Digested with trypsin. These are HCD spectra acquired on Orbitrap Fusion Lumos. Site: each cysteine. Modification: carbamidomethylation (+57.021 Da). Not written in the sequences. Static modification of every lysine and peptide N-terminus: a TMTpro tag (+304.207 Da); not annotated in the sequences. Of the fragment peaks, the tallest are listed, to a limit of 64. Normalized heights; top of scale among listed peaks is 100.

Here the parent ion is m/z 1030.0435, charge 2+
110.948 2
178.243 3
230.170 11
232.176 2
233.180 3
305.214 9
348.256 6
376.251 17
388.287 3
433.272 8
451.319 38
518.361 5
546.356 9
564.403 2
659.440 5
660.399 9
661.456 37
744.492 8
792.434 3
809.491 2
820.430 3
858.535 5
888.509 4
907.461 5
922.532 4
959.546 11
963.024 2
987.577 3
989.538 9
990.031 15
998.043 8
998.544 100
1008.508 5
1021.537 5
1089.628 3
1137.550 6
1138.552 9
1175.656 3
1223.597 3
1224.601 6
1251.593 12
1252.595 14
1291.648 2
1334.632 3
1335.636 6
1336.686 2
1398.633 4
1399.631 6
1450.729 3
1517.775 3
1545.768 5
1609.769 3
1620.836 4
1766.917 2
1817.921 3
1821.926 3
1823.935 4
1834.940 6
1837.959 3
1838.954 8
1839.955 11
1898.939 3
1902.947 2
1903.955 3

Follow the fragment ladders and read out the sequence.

The neutral mass of the precursor (m/z 1030.0435, 2+) is 2058.072 Da.

Starting from water plus a proton (19.018), the y series reads from the C-terminus:
y1 451.319: +432.301 = K(+304.21)
y2 564.403: +113.084 = L/I
y3 661.456: +97.053 = P
y5 922.532: +261.076 = possibly C(+57.02) + T, or M(+15.99) + N
Spacing between the final y ion and MH+: 1136.55 = a gap (residues unknown)

b ladder from the N-terminus, baseline proton = 1.007:
b1 376.251: +375.244 = A with the terminal +304.21
b2 433.272: +57.021 = G
b3 546.356: +113.084 = L/I
b4 660.399: +114.043 = N
b5 820.430: +160.031 = C(+57.02)
b6 907.461: +87.031 = S
b7 1008.508: +101.047 = T
b8 1137.550: +129.042 = E
b9 1251.593: +114.043 = N
b10 1398.633: +147.040 = M(+15.99)
The last b ion falls 642.44 short of MH+ minus water, which corresponds to a gap (residues unknown)

The peptide in the match is AGLNCSTENM[Oxidation]PIK, at 2058.073 Da by calculation. Telling L from I takes more than these masses.

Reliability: 0.99
Ions assigned: 451.319: y1, 661.456: y3, 376.251: b1, 1252.595: b9 isotope, 1251.593: b9, 546.356: b3, 660.399: b4, 305.214: whole tag, 744.492: y4-CH4SO, 433.272: b2, 998.043: precursor-CH4SO 2+, 1137.550: b8, 348.256: a1, 1399.631: b10 isotope, 1008.508: b7, 518.361: a3, 858.535: y5-CH4SO, 1021.537: precursor-NH3 2+, 907.461: b6, 1398.633: b10, 922.532: y5, 1334.632: b10-CH4SO, 820.430: b5, 792.434: a5, 1175.656: y8-CH4SO, 1223.597: a9, 987.577: y6-CH4SO, 564.403: y2